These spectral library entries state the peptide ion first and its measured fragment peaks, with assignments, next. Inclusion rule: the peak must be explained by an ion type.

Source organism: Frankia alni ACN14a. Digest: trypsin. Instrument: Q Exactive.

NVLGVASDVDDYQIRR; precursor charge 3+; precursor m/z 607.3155
129.102: 6.00 = int GV-CO, 136.076: 1.35 = Imm-Y, 143.118: 1.38 = int LG-CO, 157.097: 3.37 = int GV, 171.113: 3.88 = int LG, 175.119: 16.49 = y1
185.165: 2.56 = int VL-CO, 186.124: 100.00 = a2, 213.160: 2.55 = int VL, 214.119: 38.06 = b2, 228.135: 2.78 = int GVA, 256.091: 2.34 = int ASD-H2O
270.182: 5.36 = int VLG, 274.104: 1.47 = int ASD, 309.191: 2.43 = b3-H2O, 310.176: 1.18 = b3-NH3, 314.193: 1.12 = y2-NH3, 327.203: 8.12 = b3
341.219: 1.14 = int LGVA, 368.217: 17.31 = y5++, 373.173: 1.07 = int VASD, 384.226: 2.44 = b4, 425.730: 20.08 = y6++, 483.240: 1.86 = y7++
532.778: 28.27 = y8++, 555.336: 1.35 = y4-NH3, 590.291: 3.39 = y9++, 633.807: 7.21 = y10++, 669.326: 20.87 = y11++, 718.398: 2.56 = y5-NH3
718.859: 6.76 = y12++, 719.362: 7.33 = y12++ 13C, 735.427: 14.18 = y5, 739.356: 1.02 = b8-NH3, 747.371: 66.16 = y13++, 794.911: 5.07 = y14-H2O++
795.402: 5.21 = y14-NH3++, 803.913: 83.35 = y14++, 833.432: 3.89 = y6-NH3, 850.451: 6.70 = y6, 948.462: 6.06 = y7-NH3, 965.472: 1.01 = y7
1047.512: 2.82 = y8-NH3, 1249.577: 3.72 = y10-NH3, 1320.625: 3.25 = y11-NH3
Confidence in the match: 99%

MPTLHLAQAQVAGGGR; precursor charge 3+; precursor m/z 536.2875
143.118: 7.10 = int VA-CO, 158.092: 7.33 = y1-NH3, 171.112: 6.81 = int VA, 175.119: 17.50 = y1, 181.097: 6.63 = int PT-H2O, 185.129: 4.71 = int LA
199.108: 6.26 = int PT, 200.103: 13.55 = int AQ, 223.155: 3.94 = int LH-CO, 251.151: 9.84 = int LH, 272.136: 3.79 = y3-NH3, 289.162: 4.79 = y3
329.157: 6.04 = y4-NH3, 346.183: 52.05 = y4, 352.199: 3.87 = int TLH, 417.221: 100.00 = y5, 438.226: 5.98 = b8-NH3++, 446.740: 8.11 = b8++
449.251: 9.34 = int PTLH, 482.256: 6.15 = b9++, 516.289: 56.49 = y6, 546.290: 6.56 = b10++, 580.293: 8.12 = b5, 582.815: 4.75 = y12++
627.324: 11.71 = y7-NH3, 633.370: 8.68 = int PTLHLA, 644.348: 19.40 = y7, 693.372: 7.86 = b6, 698.360: 4.22 = y8-NH3, 715.387: 18.53 = y8
738.411: 8.00 = y15++, 764.413: 11.64 = b7, 826.416: 3.99 = y9-NH3, 843.448: 8.68 = y9, 892.478: 7.85 = b8, 897.455: 5.33 = y10-NH3
914.481: 13.83 = y10, 963.510: 13.48 = b9, 1027.563: 7.50 = y11, 1091.577: 7.86 = b10
Confidence in the match: 99%

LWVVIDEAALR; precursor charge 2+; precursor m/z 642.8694
102.055: 1.72 = Imm-E, 157.108: 1.10 = y1-H2O, 157.134: 1.58 = int AL-CO, 158.093: 1.64 = y1-NH3, 159.092: 7.84 = Imm-W, 171.149: 6.88 = int VV-CO
175.119: 16.47 = y1, 185.129: 2.02 = int AL, 185.165: 1.56 = int VI-CO, 199.144: 5.12 = int VV, 201.123: 1.15 = int ID-CO, 213.159: 1.43 = int VI
229.116: 1.87 = int ID, 258.160: 7.69 = int WV-CO, 271.176: 2.25 = y2-NH3, 272.176: 43.33 = a2, 286.156: 6.21 = int WV, 288.204: 2.56 = y2
300.171: 100.00 = b2, 312.228: 1.80 = int VVI, 316.114: 1.15 = int DEA, 342.213: 1.45 = y3-NH3, 359.240: 2.99 = y3, 385.223: 3.44 = int WVV
387.151: 1.48 = int DEAA, 399.239: 27.78 = b3, 413.251: 1.72 = y4-NH3, 430.278: 10.67 = y4, 498.309: 3.29 = b4, 541.310: 2.00 = y5-H2O
559.320: 23.32 = y5, 674.346: 27.39 = y6, 787.431: 50.98 = y7, 886.500: 71.78 = y8, 985.568: 83.79 = y9, 1171.644: 3.07 = y10
Confidence in the match: 99%

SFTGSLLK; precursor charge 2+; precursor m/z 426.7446
60.045: 5.17 = a1, 74.061: 2.78 = Imm-T, 84.082: 4.26 = Imm-K-NH3, 86.097: 48.49 = Imm-L/I, 120.081: 38.35 = Imm-F, 129.103: 8.01 = y1-H2O
130.086: 5.14 = y1-NH3, 147.113: 11.26 = y1, 207.113: 100.00 = a2, 235.107: 11.38 = b2, 246.109: 5.05 = int TGS, 260.197: 8.74 = y2
359.193: 5.58 = int TGSL, 374.225: 4.90 = y7-H2O++, 417.739: 5.14 = prec-H2O++, 517.335: 7.69 = y5, 618.383: 19.80 = y6
Confidence in the match: 99%